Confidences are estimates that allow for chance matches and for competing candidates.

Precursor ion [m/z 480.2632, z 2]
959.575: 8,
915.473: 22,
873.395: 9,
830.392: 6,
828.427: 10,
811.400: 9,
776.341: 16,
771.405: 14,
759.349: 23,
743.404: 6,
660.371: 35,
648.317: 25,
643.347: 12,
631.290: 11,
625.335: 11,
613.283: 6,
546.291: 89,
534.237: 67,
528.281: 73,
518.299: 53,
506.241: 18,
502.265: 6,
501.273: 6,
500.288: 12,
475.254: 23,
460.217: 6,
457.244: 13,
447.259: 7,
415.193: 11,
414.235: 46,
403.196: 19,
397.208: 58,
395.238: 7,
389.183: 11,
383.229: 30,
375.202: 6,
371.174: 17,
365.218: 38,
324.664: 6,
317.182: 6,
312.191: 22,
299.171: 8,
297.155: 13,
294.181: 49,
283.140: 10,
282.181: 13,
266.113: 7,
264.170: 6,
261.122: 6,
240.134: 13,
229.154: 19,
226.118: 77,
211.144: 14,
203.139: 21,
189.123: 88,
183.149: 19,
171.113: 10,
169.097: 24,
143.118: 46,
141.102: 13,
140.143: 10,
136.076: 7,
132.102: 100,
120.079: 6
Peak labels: y1 +L at 132.102 | y2 +G at 189.123 | y3 +Q at 317.182 | y4 +P at 414.235 | b2 +AP at 169.097 | b3 +I at 282.181 | b4 +T at 383.229 | b5 +Y at 546.291 | b6 +P at 643.347 | b7 +Q at 771.405 | b8 +G at 828.427 | y2-H2O at 171.113 | y3-H2O at 299.171 | y4-NH3 at 397.208 | b3-H2O at 264.170 | b4-H2O at 365.218 | b5-H2O at 528.281 | b6-H2O at 625.335 | b8-NH3 at 811.400 | a2 at 141.102 | a5 at 518.299 | a7 at 743.404 | internal PI-CO at 183.149 | internal PI at 211.144 | internal PQ at 226.118 | internal YP at 261.122 | internal PQG at 283.140 | internal PIT-H2O at 294.181 | internal PIT at 312.191 | internal YPQ at 389.183 | internal PITY at 475.254 | imm(Y) at 136.076
Top hit: APITYPQGL, 99%
Modifications: none | Chemical formula: C45H70N10O13 | Theoretical neutral mass: 958.5124 Da | Precursor error: -0.6 ppm | Intensity explained: 66% | Bonds covered: 7 of 8 | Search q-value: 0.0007 | Precursor neutral mass: 958.512 Da | Order not fixed by the main ion series: A1-P2

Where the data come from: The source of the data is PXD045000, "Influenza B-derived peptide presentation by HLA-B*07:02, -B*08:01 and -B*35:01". The sample material stems from Homo sapiens. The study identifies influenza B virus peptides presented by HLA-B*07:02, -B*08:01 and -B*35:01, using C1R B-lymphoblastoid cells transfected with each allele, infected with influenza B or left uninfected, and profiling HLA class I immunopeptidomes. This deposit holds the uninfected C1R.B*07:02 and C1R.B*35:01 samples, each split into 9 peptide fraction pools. Sample conditions: strain: C1R.B*07:02; material: B-lymphoblastoid cells; genotype: transfected with HLA-B*07:02; treatment: uninfected; extract: HLA class I peptides immunopurified with W6/32 antibody; fraction: pool 7. No digest: the peptides were measured without adding a protease. The mass spectrometer was Q Exactive.